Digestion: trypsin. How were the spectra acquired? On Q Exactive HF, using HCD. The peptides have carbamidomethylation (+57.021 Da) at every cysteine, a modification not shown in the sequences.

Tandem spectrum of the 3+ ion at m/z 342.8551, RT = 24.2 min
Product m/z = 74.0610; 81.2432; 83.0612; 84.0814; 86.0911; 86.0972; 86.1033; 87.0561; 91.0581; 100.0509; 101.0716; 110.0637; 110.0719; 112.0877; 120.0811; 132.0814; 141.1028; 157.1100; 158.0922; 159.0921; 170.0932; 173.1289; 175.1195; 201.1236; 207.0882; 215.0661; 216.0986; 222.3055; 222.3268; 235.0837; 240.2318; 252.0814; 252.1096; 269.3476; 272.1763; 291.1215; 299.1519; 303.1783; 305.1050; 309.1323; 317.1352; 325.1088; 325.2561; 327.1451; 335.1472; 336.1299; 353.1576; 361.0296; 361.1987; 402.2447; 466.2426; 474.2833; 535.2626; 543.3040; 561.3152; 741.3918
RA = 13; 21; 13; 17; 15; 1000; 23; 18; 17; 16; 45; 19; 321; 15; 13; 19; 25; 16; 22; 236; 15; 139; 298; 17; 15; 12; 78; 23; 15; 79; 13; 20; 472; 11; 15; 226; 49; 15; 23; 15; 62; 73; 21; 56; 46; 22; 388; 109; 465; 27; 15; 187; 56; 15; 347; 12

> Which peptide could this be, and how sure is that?
HNTLSLWR
Confidence in the match: near certain

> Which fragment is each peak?
175.1195  y1
361.1987  y2
474.2833  y3
561.3152  y4
252.1096  b2
353.1576  b3
466.2426  b4
157.1100  y1-18
158.0922  y1-17
543.3040  y4-18
235.0837  b2-17
335.1472  b3-18
336.1299  b3-17
535.2626  b5-18
173.1289  int LS-28
201.1236  int LS
216.0986  int NT
74.0610  Imm-T
86.0972  Imm-L/I
87.0561  Imm-N
110.0719  Imm-H
112.0877  Imm-R-17
159.0921  Imm-W

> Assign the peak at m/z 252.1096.
m/z: 252.1096 | Ion: b2 | Description: the first 2 residues (HN), charge 1+

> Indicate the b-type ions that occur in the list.
b2, b3 and b4.